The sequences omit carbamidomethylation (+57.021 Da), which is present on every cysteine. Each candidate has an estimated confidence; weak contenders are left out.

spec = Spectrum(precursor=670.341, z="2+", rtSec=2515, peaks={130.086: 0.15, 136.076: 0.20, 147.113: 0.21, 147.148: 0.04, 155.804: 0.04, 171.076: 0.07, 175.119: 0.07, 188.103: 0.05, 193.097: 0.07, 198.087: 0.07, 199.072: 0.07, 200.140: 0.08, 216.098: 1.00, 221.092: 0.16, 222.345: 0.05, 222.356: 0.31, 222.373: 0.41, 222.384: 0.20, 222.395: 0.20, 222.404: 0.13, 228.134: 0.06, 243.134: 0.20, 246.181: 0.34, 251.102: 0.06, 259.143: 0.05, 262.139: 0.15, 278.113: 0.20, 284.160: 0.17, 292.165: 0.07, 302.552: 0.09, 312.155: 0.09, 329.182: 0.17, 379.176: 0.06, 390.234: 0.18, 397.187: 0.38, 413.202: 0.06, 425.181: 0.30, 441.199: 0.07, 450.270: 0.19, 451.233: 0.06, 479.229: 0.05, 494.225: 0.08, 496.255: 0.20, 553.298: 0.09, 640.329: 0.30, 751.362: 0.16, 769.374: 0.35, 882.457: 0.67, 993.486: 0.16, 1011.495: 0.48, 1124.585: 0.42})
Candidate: TNLELESYKDK (0.99)
Molecular formula: C58H94N14O22
Theoretical neutral mass: 1338.6667 Da
Share of listed intensity explained: 59%
Cleavages seen: 9 of 10
Stretches of unproven order: T1-N2
Peaks accounted for:
m/z 130.086: y1-NH3
m/z 136.076: immonium Y
m/z 147.113: y1
m/z 188.103: a2
m/z 198.087: b2-H2O
m/z 199.072: b2-NH3
m/z 200.140: int. NL-CO
m/z 216.098: b2
m/z 228.134: int. NL
m/z 243.134: int. LE
m/z 251.102: int. SY
m/z 262.139: y2
m/z 292.165: int. YK
m/z 312.155: b3-NH3
m/z 329.182: b3
m/z 390.234: y3
m/z 441.199: b4-NH3
m/z 494.225: int. SYKD
m/z 553.298: y4
m/z 640.329: y5
m/z 751.362: y6-H2O
m/z 769.374: y6
m/z 882.457: y7
m/z 993.486: y8-H2O
m/z 1011.495: y8
m/z 1124.585: y9

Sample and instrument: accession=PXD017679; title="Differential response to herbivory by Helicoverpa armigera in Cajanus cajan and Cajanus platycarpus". The sample comes from Cajanus cajan. Sample conditions: material: leaf. Protease for the digest: trypsin. The instrument in this experiment was Q Exactive HF.